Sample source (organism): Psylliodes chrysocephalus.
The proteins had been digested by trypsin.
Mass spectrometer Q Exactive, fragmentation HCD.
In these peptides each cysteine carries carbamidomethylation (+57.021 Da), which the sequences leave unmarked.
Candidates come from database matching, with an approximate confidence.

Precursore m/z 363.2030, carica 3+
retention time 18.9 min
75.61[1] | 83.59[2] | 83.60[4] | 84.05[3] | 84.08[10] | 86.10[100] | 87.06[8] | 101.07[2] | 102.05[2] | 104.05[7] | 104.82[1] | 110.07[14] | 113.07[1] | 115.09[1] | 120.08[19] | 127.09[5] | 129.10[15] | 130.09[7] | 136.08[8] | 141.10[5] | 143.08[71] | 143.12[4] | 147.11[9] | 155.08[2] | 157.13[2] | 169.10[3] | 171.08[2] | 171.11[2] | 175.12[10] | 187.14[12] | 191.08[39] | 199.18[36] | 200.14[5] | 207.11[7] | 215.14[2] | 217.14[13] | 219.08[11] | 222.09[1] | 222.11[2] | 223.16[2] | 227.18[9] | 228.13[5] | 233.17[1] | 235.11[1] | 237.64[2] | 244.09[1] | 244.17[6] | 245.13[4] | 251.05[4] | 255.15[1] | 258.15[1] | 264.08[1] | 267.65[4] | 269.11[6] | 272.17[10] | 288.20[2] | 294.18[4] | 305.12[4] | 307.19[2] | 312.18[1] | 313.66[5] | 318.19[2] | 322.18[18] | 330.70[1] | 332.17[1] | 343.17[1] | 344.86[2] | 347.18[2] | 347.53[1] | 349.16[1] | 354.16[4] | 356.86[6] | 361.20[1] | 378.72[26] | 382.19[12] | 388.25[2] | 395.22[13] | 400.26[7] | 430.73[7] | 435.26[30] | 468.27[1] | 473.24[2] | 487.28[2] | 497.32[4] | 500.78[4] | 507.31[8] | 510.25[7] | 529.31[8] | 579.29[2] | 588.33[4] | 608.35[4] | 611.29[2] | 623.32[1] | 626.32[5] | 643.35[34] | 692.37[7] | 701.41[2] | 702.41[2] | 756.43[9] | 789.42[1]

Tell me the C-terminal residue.
Arginine [R].

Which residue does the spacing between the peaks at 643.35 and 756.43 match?
The difference is 113.08, which corresponds to leucine or isoleucine (L/I), residue mass 113.08.

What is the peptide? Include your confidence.
SMLLNEKPR
Estimated probability: 0.99

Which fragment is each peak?
Imm-E-H2O (84.05), Imm-K-NH3 (84.08), Imm-L/I (86.10), Imm-N (87.06), Imm-E (102.05), Imm-M (104.05), y1 (175.12), a2 (191.08), internal LL-CO (199.18), internal LN-CO (200.14), internal ML-CO (217.14), b2 (219.08), internal LL (227.18), internal LN (228.13), internal NE (244.09), internal ML (245.13), y2-NH3 (255.15), internal EK (258.15), y2 (272.17), y5-NH3 2+ (313.66), y5 2+ (322.18), y6 2+ (378.72), y3 (400.26), y7 2+ (435.26), y8 2+ (500.78), y4 (529.31), y5-NH3 (626.32), y5 (643.35), y6 (756.43)

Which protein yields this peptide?
2-hydroxyacyl-CoA lyase (PSYICH_LOCUS10580, A0A9P0D4C9), residues 397 to 405.

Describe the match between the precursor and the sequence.
Error in ppm: +1.5 (calculated m/z 363.2025).